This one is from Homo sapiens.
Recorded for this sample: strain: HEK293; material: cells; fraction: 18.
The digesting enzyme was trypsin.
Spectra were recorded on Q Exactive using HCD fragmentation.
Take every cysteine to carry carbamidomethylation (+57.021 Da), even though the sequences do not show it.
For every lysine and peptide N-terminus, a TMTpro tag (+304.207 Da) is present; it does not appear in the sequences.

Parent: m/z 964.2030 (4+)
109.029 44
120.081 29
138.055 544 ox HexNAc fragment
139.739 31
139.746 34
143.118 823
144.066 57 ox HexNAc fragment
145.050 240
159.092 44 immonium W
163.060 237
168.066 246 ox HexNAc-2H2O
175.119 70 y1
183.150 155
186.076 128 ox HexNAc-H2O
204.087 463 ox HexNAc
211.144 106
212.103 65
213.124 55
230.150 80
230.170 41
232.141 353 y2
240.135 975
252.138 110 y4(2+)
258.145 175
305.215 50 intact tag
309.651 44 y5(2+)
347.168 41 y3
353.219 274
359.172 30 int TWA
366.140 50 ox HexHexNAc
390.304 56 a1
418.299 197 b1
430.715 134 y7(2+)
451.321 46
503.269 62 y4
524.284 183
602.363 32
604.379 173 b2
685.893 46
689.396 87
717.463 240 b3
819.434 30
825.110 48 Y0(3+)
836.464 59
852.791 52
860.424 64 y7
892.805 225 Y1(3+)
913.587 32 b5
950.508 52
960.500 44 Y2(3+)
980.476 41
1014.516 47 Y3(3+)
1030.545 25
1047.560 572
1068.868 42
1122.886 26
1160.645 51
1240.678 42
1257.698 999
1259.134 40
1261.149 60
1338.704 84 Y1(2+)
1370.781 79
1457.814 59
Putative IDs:
1) LWLPVN[Glycan:HexNAc2Hex6]LTWADLEDRDGR picked at isotope +2 (90%)
Modifications: an N-glycan of composition HexNAc2Hex6 on N6 | Chemical formula: C158[13C]7H260N30[15N]2O72 | Bonds covered: 10 of 17 | Protein: Ceramide synthase 2 (CERS2, Q96G23) | Protein positions: 14-31 | Species: Homo sapiens | Stretches of unproven order: P4-V5, N6-D11, L12-E13